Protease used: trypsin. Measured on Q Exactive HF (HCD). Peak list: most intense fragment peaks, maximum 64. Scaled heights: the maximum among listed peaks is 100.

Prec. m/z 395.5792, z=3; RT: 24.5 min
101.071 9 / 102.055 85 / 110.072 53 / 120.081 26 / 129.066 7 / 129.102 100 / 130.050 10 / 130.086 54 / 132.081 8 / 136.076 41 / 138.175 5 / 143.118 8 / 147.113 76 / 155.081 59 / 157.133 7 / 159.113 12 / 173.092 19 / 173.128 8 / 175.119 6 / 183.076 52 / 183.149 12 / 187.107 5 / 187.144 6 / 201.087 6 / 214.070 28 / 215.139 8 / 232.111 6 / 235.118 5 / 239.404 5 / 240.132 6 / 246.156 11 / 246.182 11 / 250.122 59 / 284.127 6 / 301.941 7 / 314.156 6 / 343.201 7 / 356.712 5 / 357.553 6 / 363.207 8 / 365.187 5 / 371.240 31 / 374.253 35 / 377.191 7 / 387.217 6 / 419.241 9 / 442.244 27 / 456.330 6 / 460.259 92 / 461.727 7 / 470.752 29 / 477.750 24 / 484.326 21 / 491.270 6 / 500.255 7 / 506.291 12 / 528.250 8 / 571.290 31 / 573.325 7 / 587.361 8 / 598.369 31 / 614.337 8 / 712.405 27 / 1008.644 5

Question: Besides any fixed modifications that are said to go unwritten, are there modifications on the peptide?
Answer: No, none.

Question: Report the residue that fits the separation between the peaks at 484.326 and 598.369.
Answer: Between the peaks lies a gap of 114.043, matching asparagine (N), for which the residue mass is 114.043.

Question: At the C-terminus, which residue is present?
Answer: Residue: lysine (K).

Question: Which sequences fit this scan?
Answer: RLTINNVARK, very high

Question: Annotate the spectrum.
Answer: 147.11 -> y1, 374.25 -> y3, 587.36 -> y5, 371.24 -> b3, 484.33 -> b4, 598.37 -> b5, 712.41 -> b6, 356.71 -> b6++, 129.10 -> y1-H2O, 130.09 -> y1-NH3, 456.33 -> a4

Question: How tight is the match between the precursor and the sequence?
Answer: The theoretical m/z is 395.5789, which gives an error of +0.7 ppm.